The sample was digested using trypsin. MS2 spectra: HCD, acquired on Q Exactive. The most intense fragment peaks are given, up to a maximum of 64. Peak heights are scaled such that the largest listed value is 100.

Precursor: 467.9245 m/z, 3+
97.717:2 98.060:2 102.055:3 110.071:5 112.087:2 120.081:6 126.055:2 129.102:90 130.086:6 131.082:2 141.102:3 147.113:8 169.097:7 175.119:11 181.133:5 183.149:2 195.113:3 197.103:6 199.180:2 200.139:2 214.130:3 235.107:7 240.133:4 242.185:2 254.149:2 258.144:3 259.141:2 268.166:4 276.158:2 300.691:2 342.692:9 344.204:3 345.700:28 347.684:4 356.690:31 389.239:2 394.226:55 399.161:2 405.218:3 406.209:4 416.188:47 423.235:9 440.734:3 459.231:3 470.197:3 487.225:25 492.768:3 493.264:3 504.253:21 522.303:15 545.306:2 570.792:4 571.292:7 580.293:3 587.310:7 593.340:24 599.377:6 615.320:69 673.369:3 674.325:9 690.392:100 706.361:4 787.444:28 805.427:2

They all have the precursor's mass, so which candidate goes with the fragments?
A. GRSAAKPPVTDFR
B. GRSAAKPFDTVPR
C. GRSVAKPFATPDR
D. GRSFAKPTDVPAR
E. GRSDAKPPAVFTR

Option E. Totals of matched b and y ions: 2 for A, 3 for B, 3 for C, 3 for D and 15 for E.

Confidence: high, 99%
Marked peaks: 690.392: y6 | 615.320: b6 | 394.226: y7++ | 416.188: b4 | 356.690: b7++ | 787.444: y7 | 345.700: y6++ | 487.225: b5 | 593.340: y5 | 522.303: y4 | 175.119: y1 | 423.235: y3 | 169.097: internal PA | 120.081: F immonium | 197.103: b2-NH3 | 347.684: b7-H2O++ | 406.209: y3-NH3 | 268.166: internal PAV | 470.197: b5-NH3 | 459.231: a5 | 440.734: b9++ | 673.369: y6-NH3 | 141.102: internal PA-CO | 214.130: b2 | 405.218: b8++ | 195.113: internal PP | 200.139: internal AK | 399.161: b4-NH3 | 112.087: R-NH3 immonium | 259.141: y2-NH3